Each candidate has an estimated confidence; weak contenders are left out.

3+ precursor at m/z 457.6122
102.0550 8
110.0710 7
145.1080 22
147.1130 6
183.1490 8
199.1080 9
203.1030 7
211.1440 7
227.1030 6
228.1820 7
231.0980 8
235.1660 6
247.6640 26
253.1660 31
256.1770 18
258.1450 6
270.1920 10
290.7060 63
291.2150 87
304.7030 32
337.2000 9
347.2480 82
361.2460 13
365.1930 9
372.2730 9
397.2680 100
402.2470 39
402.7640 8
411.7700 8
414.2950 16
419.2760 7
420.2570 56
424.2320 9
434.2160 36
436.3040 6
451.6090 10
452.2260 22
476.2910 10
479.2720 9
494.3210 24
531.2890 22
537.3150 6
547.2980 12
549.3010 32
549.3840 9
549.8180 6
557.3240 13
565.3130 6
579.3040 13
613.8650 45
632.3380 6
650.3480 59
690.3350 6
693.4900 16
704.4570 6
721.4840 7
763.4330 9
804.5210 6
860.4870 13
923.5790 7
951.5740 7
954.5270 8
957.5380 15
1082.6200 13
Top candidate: [iTRAQ4plex]-IRPPLTEEK[iTRAQ4plex], probability 0.99
Chemical formula: C56[13C]6H107N15[15N]2O17 | Theoretical neutral mass: 1369.8173 Da | Matched intensity: 61% | Cleavages seen: 8 of 8 | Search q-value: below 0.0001
Ion assignments:
mz,ion
102.0550,imm. E
145.1080,cleaved tag
183.1490,internal PL-CO
203.1030,internal TE-CO
211.1440,internal PL
231.0980,internal TE
247.6640,b3-NH3++
256.1770,b3++
291.2150,y1
304.7030,b4++
361.2460,b5++
397.2680,b2-NH3
402.2470,y2-H2O
402.7640,b6-H2O++
411.7700,b6++
414.2950,b2
420.2570,y2
451.6090,precursor-H2O+++
476.2910,b7++
479.2720,y7++
494.3210,b3-NH3
531.2890,y3-H2O
549.3010,y3
557.3240,y8++
632.3380,y4-H2O
650.3480,y4
693.4900,a5
704.4570,b5-NH3
721.4840,b5
763.4330,y5
804.5210,b6-H2O
860.4870,y6
923.5790,a7
951.5740,b7
957.5380,y7

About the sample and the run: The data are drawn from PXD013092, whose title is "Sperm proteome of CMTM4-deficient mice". Sample organism: Mus musculus. Cmtm4 knockout mice made by CRISPR-Cas9 show male infertility. Sperm proteins from pooled knockout and wild-type mice were compared by iTRAQ-labelled quantitative proteomics. Conditions of this sample: material: sperm; itraq mix: Cmtm4 knockout and wild type. The peptides result from digestion with trypsin. Data acquired on Q Exactive.